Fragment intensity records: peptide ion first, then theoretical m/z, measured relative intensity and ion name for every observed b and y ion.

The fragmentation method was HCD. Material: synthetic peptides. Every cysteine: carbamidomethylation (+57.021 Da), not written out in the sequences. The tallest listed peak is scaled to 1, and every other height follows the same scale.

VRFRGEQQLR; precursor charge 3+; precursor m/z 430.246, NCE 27
175.12 (rel. 1.000) "y1+" | 501.27 (rel. 0.500) "b8++"
517.28 (rel. 1.000) "y8++" | 544.32 (rel. 0.500) "y4+"
557.81 (rel. 0.500) "b9++"

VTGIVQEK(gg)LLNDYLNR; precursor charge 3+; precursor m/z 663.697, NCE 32
175.12 (rel. 0.090) "y1+" | 201.12 (rel. 0.290) "b2+"
258.14 (rel. 0.090) "b3+" | 289.16 (rel. 0.150) "y2+"
371.23 (rel. 0.180) "b4+" | 402.25 (rel. 0.200) "y3+"
470.30 (rel. 0.030) "b5+" | 485.27 (rel. 0.060) "b8++"
565.31 (rel. 0.430) "y4+" | 598.36 (rel. 0.050) "b6+"
631.85 (rel. 0.080) "y9++" | 655.38 (rel. 0.010) "b11++"
680.34 (rel. 0.390) "y5+" | 696.37 (rel. 0.080) "y10++"
727.40 (rel. 0.040) "b7+" | 760.40 (rel. 0.090) "y11++"
794.38 (rel. 1.000) "y6+" | 809.93 (rel. 0.230) "y12++"
866.47 (rel. 0.030) "y13++" | 894.98 (rel. 0.110) "y14++"
907.46 (rel. 0.760) "y7+" | 945.51 (rel. 0.090) "y15++"
969.54 (rel. 0.030) "b8+" | 1020.55 (rel. 0.550) "y8+"
1082.62 (rel. 0.020) "b9+" | 1262.69 (rel. 0.220) "y9+"
1391.73 (rel. 0.250) "y10+" | 1519.79 (rel. 0.130) "y11+"
1618.85 (rel. 0.030) "y12+"

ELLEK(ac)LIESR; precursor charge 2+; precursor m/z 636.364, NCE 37
175.12 (rel. 0.190) "y1+" | 243.13 (rel. 0.800) "b2+"
262.15 (rel. 0.690) "y2+" | 356.22 (rel. 0.100) "b3+"
391.19 (rel. 0.570) "y3+" | 394.24 (rel. 0.070) "y6++"
458.76 (rel. 0.020) "y7++" | 485.26 (rel. 0.030) "b4+"
504.28 (rel. 0.760) "y4+" | 515.30 (rel. 0.030) "y8++"
617.36 (rel. 1.000) "y5+" | 655.37 (rel. 0.040) "b5+"
768.45 (rel. 0.020) "b6+" | 787.47 (rel. 0.930) "y6+"
916.51 (rel. 1.000) "y7+" | 1029.59 (rel. 0.640) "y8+"
1142.68 (rel. 0.010) "y9+"

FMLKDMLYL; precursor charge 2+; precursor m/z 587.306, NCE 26
132.10 (rel. 0.300) "y1+" | 279.12 (rel. 0.160) "b2+"
295.17 (rel. 0.500) "y2+" | 383.68 (rel. 0.020) "b6++"
392.20 (rel. 0.020) "b3+" | 440.23 (rel. 0.050) "b7++"
520.30 (rel. 0.020) "b4+" | 521.76 (rel. 0.020) "b8++"
635.32 (rel. 0.040) "b5+" | 766.36 (rel. 0.160) "b6+"
782.41 (rel. 0.080) "y6+" | 879.45 (rel. 1.000) "b7+"
895.50 (rel. 0.360) "y7+" | 1026.54 (rel. 0.050) "y8+"
1042.51 (rel. 0.420) "b8+"

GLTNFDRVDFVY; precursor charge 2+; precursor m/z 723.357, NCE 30
171.11 (rel. 0.150) "b2+" | 182.08 (rel. 0.510) "y1+"
272.16 (rel. 0.100) "b3+" | 281.15 (rel. 0.310) "y2+"
509.75 (rel. 0.080) "b9++" | 533.27 (rel. 0.030) "b5+"
583.29 (rel. 0.080) "b10++" | 798.41 (rel. 0.030) "y6+"
804.40 (rel. 0.090) "b7+" | 903.47 (rel. 0.110) "b8+"
913.44 (rel. 0.150) "y7+" | 1018.50 (rel. 0.740) "b9+"
1060.51 (rel. 0.140) "y8+" | 1165.56 (rel. 1.000) "b10+"
1174.55 (rel. 0.120) "y9+" | 1264.63 (rel. 0.260) "b11+"
1275.60 (rel. 0.100) "y10+"